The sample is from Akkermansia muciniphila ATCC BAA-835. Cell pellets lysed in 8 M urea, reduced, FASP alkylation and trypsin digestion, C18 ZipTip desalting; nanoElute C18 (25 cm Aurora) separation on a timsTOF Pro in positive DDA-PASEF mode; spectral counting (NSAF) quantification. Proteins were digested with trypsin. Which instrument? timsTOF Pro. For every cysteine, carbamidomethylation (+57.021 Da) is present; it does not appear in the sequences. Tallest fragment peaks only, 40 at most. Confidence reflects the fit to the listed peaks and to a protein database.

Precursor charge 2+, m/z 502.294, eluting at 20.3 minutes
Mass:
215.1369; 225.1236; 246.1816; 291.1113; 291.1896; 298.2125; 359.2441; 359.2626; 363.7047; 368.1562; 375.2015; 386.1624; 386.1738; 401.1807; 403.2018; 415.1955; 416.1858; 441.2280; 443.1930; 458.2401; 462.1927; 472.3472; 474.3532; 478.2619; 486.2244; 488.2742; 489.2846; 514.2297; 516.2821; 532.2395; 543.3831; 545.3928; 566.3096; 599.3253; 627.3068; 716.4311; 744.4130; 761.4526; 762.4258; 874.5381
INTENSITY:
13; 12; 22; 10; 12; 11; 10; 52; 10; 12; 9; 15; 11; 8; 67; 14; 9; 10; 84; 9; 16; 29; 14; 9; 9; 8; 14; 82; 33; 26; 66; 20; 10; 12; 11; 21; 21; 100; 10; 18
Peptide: ELW[Dioxidation]AIIVK
Confidence: good, 90%
Not ruled out: n/a
Mods: dioxidation on W3
Backbone bonds with an ion: 6 of 7
Protein: Methylmalonyl-CoA mutase (Amuc_1984, B2UNS9)
Protein positions: 293-300
Organism: Akkermansia muciniphila
Identified fragments: 761.45 [y6], 443.19 [b3-H2O], 514.23 [b4-H2O], 543.38 [y5], 359.26 [y3], 516.28 [int. LW[Dioxidation]AI], 472.35 [y4], 532.24 [b4], 246.18 [y2], 874.54 [y7], 215.14 [a2], 225.12 [b2-H2O], 298.21 [int. AII], 627.31 [b5-H2O]